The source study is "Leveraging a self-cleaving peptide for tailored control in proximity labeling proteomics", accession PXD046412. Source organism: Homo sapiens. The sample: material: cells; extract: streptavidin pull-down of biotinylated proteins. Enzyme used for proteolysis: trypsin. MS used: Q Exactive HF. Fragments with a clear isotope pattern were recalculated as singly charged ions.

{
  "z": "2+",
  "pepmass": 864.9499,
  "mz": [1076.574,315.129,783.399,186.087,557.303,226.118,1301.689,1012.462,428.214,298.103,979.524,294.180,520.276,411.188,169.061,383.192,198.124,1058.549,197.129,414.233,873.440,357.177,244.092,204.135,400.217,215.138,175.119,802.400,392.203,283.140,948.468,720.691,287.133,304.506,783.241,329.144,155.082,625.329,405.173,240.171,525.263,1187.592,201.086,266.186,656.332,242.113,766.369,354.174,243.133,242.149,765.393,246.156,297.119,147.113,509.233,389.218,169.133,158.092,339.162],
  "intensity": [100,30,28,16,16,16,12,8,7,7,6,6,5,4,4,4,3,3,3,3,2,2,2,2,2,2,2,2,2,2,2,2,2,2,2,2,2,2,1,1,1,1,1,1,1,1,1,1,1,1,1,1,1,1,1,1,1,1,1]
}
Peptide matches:
1) ANELPQPPVPEPANAGK (very strong, 99%)
Molecular formula: C76H121N21O25 | Cleavages seen: 11 of 16 | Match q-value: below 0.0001 | Organism: Homo sapiens | Observed mass: 1727.885 Da | Order not fixed by the main ion series: A1-N2, P8-V9, P10-E11, P12-A13, N14-A15
Assigned peaks:
147.113  y1
158.092  a2
169.061  b2-NH3
169.133  int(PV-CO)
186.087  b2
197.129  int(PV)
198.124  int(PQ-CO)
204.135  y2
215.138  int(EL-CO)
226.118  int(PQ)
243.133  int(EL)
244.092  int(NE)
283.140  int(PAN)
287.133  a3
294.180  int(PPV)
297.119  b3-H2O
298.103  b3-NH3
315.129  b3
354.174  int(PANA)
357.177  int(NEL)
389.218  y4
392.203  y8++
400.217  a4
411.188  b4-NH3
428.214  b4
509.233  int(PEPAN)
520.276  int(PPVPE)
525.263  b5
557.303  y6
765.393  y8-H2O
766.369  y8-NH3
783.399  y8
979.524  y10
1076.574  y11
1301.689  y13